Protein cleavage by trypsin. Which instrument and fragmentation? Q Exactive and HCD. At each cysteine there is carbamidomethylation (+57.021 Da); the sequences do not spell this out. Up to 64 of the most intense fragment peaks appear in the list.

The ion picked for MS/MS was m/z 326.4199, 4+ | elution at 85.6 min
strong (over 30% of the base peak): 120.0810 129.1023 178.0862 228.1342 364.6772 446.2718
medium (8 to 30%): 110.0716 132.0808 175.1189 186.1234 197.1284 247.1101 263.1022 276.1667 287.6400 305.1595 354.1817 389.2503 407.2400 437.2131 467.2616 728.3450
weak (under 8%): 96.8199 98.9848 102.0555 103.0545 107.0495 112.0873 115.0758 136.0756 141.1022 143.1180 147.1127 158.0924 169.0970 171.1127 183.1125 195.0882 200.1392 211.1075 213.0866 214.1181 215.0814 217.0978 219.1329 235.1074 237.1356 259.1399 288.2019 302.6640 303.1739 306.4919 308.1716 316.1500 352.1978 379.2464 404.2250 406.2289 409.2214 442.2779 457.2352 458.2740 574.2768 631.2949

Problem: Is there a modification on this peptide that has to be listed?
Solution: Nope.

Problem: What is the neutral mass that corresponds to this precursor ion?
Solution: The neutral mass is 1301.650 Da, from (m/z − 1.00728) × 4.

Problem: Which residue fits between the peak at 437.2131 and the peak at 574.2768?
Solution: The distance between the peaks is 137.0637, which fits the residue mass of histidine (H), 137.0589.

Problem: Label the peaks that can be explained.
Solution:
- 175.12: y1 +R
- 437.21: y3 +FD
- 574.28: y4 +H
- 287.64: y4²⁺
- 631.29: y5 +G
- 316.15: y5²⁺
- 728.35: y6 +P
- 364.68: y6²⁺
- 457.24: y8²⁺ +GK
- 305.16: y8³⁺
- 354.18: y9³⁺ +F
- 158.09: y1-NH3
- 102.06: a1
- 110.07: H immonium
- 112.09: R-NH3 immonium
- 120.08: F immonium

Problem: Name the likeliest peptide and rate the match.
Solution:
- ELFGKPGHFDR [99%]

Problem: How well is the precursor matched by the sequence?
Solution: Compared with the calculated m/z (326.4202), the error amounts to -0.9 ppm.

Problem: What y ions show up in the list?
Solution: y1, y3, y4, y5, y6, y8 and y9.